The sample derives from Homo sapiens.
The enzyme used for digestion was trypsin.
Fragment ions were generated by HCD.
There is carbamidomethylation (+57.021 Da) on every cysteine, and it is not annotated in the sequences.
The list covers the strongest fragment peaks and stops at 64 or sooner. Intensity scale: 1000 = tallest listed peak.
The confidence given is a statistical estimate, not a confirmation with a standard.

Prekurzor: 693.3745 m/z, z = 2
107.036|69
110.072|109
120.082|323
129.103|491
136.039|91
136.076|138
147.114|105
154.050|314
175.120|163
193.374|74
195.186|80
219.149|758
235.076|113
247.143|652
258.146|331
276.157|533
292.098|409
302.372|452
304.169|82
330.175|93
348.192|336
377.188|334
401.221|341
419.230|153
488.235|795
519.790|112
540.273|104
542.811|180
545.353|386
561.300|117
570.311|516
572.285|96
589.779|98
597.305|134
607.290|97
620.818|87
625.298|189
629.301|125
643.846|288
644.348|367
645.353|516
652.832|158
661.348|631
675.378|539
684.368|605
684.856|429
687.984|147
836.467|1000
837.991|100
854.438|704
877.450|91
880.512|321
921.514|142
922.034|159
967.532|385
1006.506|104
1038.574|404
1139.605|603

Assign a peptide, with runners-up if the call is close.
VFTAITKHPDEK
How sure: 99%

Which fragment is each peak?
110.072 → imm. H
120.082 → imm. F
129.103 → y(1)-H2O
147.114 → y(1)
219.149 → a(2)
247.143 → b(2)
258.146 → y(2)-H2O
276.157 → y(2)
330.175 → b(3)-H2O
348.192 → b(3)
401.221 → b(4)-H2O
419.230 → b(4)
488.235 → y(4)
519.790 → y(9)(2+)
561.300 → y(10)-H2O(2+)
570.311 → y(10)(2+)
607.290 → y(5)-H2O
625.298 → y(5)
643.846 → y(11)(2+)
644.348 → y(11)(2+) 13C
684.368 → prec-H2O(2+)
684.856 → prec-NH3(2+)
854.438 → y(7)
880.512 → b(8)-H2O
967.532 → y(8)
1038.574 → y(9)
1139.605 → y(10)

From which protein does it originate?
Ceramide synthase 6 (CERS6, Q6ZMG9), residues 86 to 97.

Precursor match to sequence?
Computed m/z 693.3748, giving -0.4 ppm error.

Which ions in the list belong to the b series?
b2, b3 and b4.

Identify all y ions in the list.
y1, y2, y4, y5, y7, y8, y9, y10 and y11.